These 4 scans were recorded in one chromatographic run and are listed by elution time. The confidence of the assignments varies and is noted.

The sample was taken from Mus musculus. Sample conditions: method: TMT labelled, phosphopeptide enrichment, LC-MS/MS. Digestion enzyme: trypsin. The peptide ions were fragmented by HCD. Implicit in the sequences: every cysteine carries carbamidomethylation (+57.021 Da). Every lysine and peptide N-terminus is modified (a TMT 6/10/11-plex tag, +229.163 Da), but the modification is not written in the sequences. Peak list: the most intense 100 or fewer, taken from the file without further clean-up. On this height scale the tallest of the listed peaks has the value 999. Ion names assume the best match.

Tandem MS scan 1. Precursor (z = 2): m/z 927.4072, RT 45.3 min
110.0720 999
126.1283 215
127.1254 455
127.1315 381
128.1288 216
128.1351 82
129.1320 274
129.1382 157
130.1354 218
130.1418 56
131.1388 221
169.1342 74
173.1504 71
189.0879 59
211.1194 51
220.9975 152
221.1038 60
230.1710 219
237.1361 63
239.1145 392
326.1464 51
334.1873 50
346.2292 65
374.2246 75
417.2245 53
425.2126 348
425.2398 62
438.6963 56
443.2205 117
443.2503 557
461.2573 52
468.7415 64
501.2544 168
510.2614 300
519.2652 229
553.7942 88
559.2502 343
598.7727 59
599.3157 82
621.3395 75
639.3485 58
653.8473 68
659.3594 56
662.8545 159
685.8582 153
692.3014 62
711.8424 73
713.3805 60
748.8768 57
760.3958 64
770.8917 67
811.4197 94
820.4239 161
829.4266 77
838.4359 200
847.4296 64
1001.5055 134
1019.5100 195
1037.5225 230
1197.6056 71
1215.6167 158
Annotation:
b2 +GS 374.22
b3 +S 461.26
b5 +PT 659.36
y4-H3PO4 425.21
y6-H3PO4 621.34
b3-H2O 443.25
b8-H2O^2 468.74
b9-H3PO4 1037.52
b9-H3PO4^2 519.27
b9-H2O^2 559.25
b12-H3PO4^2 685.86
a2 346.23
int TH-CO 211.12
int TH-H2O 221.10
int VH 237.14
int TH 239.11
int THS 326.15
int PVH 334.19
immonium H 110.07
whole tag 230.17
reporter 126.13
reporter 127.13
reporter 127.13
reporter 128.13
reporter 128.14
reporter 129.13
reporter 129.14
reporter 130.14
reporter 130.14
reporter 131.14
First choice: GSSPTHSAT(+79.97)PVHTS(+79.97)V (long shot) or GSSPTHS(+79.97)ATPVHTS(+79.97)V (long shot) or GSS(+79.97)PTHSATPVHTS(+79.97)V (long shot) or GSSPTHSAT(+79.97)PVHT(+79.97)SV (long shot)
The site of the modification is ambiguous.

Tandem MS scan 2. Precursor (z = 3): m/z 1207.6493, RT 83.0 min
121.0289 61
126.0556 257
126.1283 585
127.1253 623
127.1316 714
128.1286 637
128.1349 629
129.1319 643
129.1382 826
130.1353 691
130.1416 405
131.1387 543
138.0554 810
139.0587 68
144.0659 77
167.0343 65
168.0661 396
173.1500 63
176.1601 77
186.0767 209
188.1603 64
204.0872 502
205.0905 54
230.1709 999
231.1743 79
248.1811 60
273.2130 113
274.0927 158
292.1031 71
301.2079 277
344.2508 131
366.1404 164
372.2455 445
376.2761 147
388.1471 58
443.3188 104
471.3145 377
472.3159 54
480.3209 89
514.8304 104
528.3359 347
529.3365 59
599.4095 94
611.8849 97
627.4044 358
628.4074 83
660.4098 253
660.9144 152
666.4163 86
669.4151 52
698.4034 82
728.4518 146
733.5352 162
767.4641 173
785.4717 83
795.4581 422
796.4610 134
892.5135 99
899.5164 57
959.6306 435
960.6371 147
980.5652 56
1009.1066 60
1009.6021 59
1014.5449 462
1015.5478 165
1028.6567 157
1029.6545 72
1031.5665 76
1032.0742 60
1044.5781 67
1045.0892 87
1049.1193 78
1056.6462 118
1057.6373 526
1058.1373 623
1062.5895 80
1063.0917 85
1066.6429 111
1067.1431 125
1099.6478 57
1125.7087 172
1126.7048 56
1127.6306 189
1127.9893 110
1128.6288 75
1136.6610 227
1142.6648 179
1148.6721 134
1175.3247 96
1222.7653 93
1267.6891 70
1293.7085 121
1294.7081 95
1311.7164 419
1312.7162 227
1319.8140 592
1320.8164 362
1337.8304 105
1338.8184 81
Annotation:
y1 +K 376.28
y2 +K 733.54
y4 +PE 959.63
y4^2 480.32
b1 +A 301.21
b2 +A 372.25
b3 +V 471.31
b4 +G 528.34
b5 +V 627.40
b6 +T 728.45
b7 +G 785.47
b8 +N 899.52
b9 +D 1014.54
b10 +I 1127.63
y5-H3PO4 1028.66
y5-H3PO4^2 514.83
y6-H3PO4 1125.71
y7-H3PO4 1222.77
y7-H3PO4^2 611.88
y8-H3PO4 1319.81
y8-H3PO4^2 660.41
y12-H3PO4^2 1009.11
y13-H3PO4^2 1057.64
b7-H2O 767.46
b12-H3PO4 1311.72
a1 273.21
a2 344.25
a3 443.32
a5 599.41
int TGND 388.15
int PPNK 666.42
int PNKE 698.40
int PPNKE 795.46
int PPNKEP 892.51
whole tag 230.17
reporter 126.13
reporter 127.13
reporter 127.13
reporter 128.13
reporter 128.13
reporter 129.13
reporter 129.14
reporter 130.14
reporter 130.14
reporter 131.14
whole tag iso1 231.17
b3 iso1 472.32
b4 iso1 529.34
b5 iso1 628.41
y8-H3PO4^2 iso1 660.91
int PPNKE iso1 796.46
y4 iso1 960.64
y12-H3PO4^2 iso1 1009.60
b9 iso1 1015.55
y5-H3PO4 iso1 1029.65
y13-H3PO4^2 iso1 1058.14
y6-H3PO4 iso1 1126.70
b10 iso1 1128.63
b12-H3PO4 iso1 1312.72
y8-H3PO4 iso1 1320.82
First choice: AAVGVTGNDITT(+79.97)PPNKEPPPS(+79.97)PEKK (near certain)

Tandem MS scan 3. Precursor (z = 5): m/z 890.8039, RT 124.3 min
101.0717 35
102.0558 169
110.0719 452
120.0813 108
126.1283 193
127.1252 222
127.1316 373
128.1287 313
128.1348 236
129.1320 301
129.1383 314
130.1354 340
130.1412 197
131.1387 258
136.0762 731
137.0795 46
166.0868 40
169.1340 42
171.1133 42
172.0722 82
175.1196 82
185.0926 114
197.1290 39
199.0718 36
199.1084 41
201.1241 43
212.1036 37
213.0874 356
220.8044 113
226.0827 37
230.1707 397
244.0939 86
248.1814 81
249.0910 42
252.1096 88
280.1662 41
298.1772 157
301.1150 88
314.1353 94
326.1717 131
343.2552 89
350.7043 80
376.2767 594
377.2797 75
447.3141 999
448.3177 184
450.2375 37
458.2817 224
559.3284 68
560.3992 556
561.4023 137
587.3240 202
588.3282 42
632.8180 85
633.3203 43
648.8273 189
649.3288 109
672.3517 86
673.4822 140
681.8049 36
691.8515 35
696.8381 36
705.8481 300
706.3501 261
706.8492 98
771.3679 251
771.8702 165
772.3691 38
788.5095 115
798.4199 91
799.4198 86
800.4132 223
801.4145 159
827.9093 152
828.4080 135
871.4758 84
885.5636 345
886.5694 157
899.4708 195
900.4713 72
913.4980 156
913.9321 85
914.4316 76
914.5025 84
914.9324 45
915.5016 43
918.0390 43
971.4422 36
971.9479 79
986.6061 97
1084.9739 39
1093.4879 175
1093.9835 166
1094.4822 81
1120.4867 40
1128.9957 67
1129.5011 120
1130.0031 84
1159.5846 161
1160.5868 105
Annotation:
y1 +K 376.28
y2 +A 447.31
y3 +L 560.40
y4 +I 673.48
y5 +D 788.51
y6 +P 885.56
y7 +T 986.61
b1 +I 343.26
b2 +D 458.28
b3 +E 587.32
b5 +PN 798.42
b6 +T 899.47
b8 +PY 1159.58
b9^2 +H 648.83
b10^2 +N 705.85
b11^2 +M 771.37
b12^2 +I 827.91
b14^2 +GD 913.93
b15^2 +D 971.44
b17^2 +ED 1093.49
b18^2 +A 1129.00
b10-H2O^2 696.84
b17-NH3^2 1084.97
b18-NH3^2 1120.49
a3 559.33
a6 871.48
int IG 171.11
int GN 172.07
int PD-CO 185.09
int TP 199.11
int PN 212.10
int PD 213.09
int NE-H2O 226.08
int NE 244.09
int M(+15.99)T 249.09
int HN 252.11
int EGN 301.12
int TPD 314.14
int PDI 326.17
immonium E 102.06
immonium H 110.07
immonium Y 136.08
whole tag 230.17
reporter 126.13
reporter 127.13
reporter 127.13
reporter 128.13
reporter 128.13
reporter 129.13
reporter 129.14
reporter 130.14
reporter 130.14
reporter 131.14
immonium Y iso1 137.08
y1 iso1 377.28
y2 iso1 448.32
y3 iso1 561.40
b3 iso1 588.33
b9^2 iso1 649.33
b10^2 iso1 706.35
b10^2 iso2 706.85
b11^2 iso1 771.87
b11^2 iso2 772.37
b5 iso1 799.42
b12^2 iso1 828.41
y6 iso1 886.57
b6 iso1 900.47
b14^2 iso1 914.43
b14^2 iso2 914.93
b15^2 iso1 971.95
b17^2 iso1 1093.98
b17^2 iso2 1094.48
b18^2 iso1 1129.50
b18^2 iso2 1130.00
b8 iso1 1160.59
First choice: IDEPNTPYHNMIGDDEDAY(+79.97)SDSEGNEVM(+15.99)TPDILAK (toss-up) or IDEPNTPYHNMIGDDEDAYSDS(+79.97)EGNEVM(+15.99)TPDILAK (long shot) or IDEPNTPYHNMIGDDEDAYS(+79.97)DSEGNEVM(+15.99)TPDILAK (long shot)
The site of the modification is ambiguous.

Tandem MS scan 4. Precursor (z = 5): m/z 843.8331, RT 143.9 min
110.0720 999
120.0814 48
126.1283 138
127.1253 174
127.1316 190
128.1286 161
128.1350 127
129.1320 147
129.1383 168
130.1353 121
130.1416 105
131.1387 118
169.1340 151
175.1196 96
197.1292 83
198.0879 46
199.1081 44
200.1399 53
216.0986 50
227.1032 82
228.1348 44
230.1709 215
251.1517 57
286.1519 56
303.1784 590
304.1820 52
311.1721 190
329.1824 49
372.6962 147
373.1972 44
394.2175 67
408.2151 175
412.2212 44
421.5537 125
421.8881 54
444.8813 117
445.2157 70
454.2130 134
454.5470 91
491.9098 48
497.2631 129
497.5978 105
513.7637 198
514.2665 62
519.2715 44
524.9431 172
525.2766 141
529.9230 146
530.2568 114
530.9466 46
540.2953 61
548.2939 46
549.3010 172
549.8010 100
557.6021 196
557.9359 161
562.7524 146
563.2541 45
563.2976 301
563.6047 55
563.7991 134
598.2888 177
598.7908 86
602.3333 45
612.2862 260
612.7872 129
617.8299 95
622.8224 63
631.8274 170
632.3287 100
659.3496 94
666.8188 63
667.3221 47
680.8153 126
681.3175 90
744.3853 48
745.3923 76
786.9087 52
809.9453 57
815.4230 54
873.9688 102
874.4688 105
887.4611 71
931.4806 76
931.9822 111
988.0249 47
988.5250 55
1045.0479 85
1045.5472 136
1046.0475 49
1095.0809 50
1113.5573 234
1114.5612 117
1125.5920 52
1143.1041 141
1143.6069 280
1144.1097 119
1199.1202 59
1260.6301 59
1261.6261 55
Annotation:
y1 +R 175.12
y2 +Q 303.18
y5 +LQD 659.35
y7 +VE 887.46
y9 +PE 1113.56
y10 +F 1260.63
y12^2 +EK 873.97
y13^2 +D 931.48
y14^2 +I 988.02
y15^2 +N 1045.05
y17^2 +PV 1143.10
b2^2 +DR 251.15
b8^2 562.75
b9^2 +V 612.29
b10^2 +H 680.82
b10^3 454.21
b11^3 +I 491.91
b12^3 +N 529.92
b13^3 +T 563.60
y2-NH3 286.15
y18-NH3^2 1199.12
b4-H3PO4^2 329.18
b5-H3PO4 744.39
b5-H3PO4^2 372.70
b6-H3PO4 815.42
b6-H3PO4^2 408.22
b8-H3PO4^2 513.76
b9-H3PO4 1125.59
b9-H3PO4^2 563.30
b10-H3PO4^2 631.83
b12-H3PO4^2 745.39
int PV-CO 169.13
int PV 197.13
int NT-H2O 198.09
int EP-CO 199.11
int IN-CO 200.14
int NT 216.10
int EP 227.10
int IN 228.13
int PNV 311.17
int DEK 602.33
immonium H 110.07
immonium F 120.08
whole tag 230.17
reporter 126.13
reporter 127.13
reporter 127.13
reporter 128.13
reporter 128.14
reporter 129.13
reporter 129.14
reporter 130.14
reporter 130.14
reporter 131.14
y2 iso1 304.18
b5-H3PO4^2 iso1 373.20
b10^3 iso1 454.55
b8-H3PO4^2 iso1 514.27
b12^3 iso1 530.26
b8^2 iso1 563.25
b9-H3PO4^2 iso1 563.80
b9^2 iso1 612.79
b10-H3PO4^2 iso1 632.33
b10^2 iso1 681.32
y12^2 iso1 874.47
y13^2 iso1 931.98
y14^2 iso1 988.53
y15^2 iso1 1045.55
y15^2 iso2 1046.05
y9 iso1 1114.56
y17^2 iso1 1143.61
y17^2 iso2 1144.11
y10 iso1 1261.63
First choice: DRSS(+79.97)SAPNVHINTIEPVNIDEKFPEVELQDQR (toss-up) or DRS(+79.97)SSAPNVHINTIEPVNIDEKFPEVELQDQR (long shot) or DRSSS(+79.97)APNVHINTIEPVNIDEKFPEVELQDQR (long shot)
The site of the modification is ambiguous.